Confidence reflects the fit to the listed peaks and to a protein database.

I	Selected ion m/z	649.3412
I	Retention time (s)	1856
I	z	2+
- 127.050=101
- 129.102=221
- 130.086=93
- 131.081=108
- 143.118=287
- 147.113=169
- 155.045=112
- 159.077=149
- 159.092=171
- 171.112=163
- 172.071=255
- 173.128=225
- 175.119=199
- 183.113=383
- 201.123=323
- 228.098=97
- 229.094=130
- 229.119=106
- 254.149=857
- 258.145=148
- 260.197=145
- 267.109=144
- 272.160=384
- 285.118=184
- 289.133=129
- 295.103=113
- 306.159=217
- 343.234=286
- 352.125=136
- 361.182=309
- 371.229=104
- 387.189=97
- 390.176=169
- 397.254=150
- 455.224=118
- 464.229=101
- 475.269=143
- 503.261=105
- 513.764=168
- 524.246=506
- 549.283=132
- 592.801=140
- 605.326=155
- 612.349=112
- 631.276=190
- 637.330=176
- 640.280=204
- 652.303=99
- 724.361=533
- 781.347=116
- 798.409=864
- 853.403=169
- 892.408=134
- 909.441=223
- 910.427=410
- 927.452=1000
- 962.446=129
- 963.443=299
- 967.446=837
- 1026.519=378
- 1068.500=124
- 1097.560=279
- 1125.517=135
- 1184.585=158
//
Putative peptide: LSAVEGENTHLK, high, 99%
Precursor mass error: +0.4 ppm; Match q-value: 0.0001; Protein match: C2 domain-containing protein (AXG93_879s1070, A0A176WS12); Position in protein: 821-832
Fragment annotation: 147.113 [y1], 260.197 [y2], 397.254 [y3], 612.349 [y5], 798.409 [y7], 927.452 [y8], 464.229 [y8^2+], 1026.519 [y9], 513.764 [y9^2+], 1097.560 [y10], 549.283 [y10^2+], 1184.585 [y11], 592.801 [y11^2+], 201.123 [b2], 272.160 [b3], 371.229 [b4], 129.102 [y1-18], 130.086 [y1-17], 724.361 [y6-17], 909.441 [y8-18], 910.427 [y8-17], 455.224 [y8-18^2+], 183.113 [b2-18], 254.149 [b3-18], 173.128 [a2], 343.234 [a4], 131.081 [internal SA-28], 143.118 [internal AV-28], 159.077 [internal SA], 171.112 [internal AV], 229.119 [internal VE], 258.145 [internal SAV], 387.189 [internal SAVE]

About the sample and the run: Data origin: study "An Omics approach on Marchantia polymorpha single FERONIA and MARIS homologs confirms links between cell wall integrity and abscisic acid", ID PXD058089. The sample originates from Marchantia polymorpha. Sample details: run type: fraction series; material: thallus with rhizoids; pooled conditions: Tak-1, Tak-2, Mpfer-1, Mpmri-1; extract: strong cation exchange fractionation; fraction: SCX fraction 7. For digestion, trypsin was used. Spectra were recorded on Q Exactive Plus using HCD fragmentation.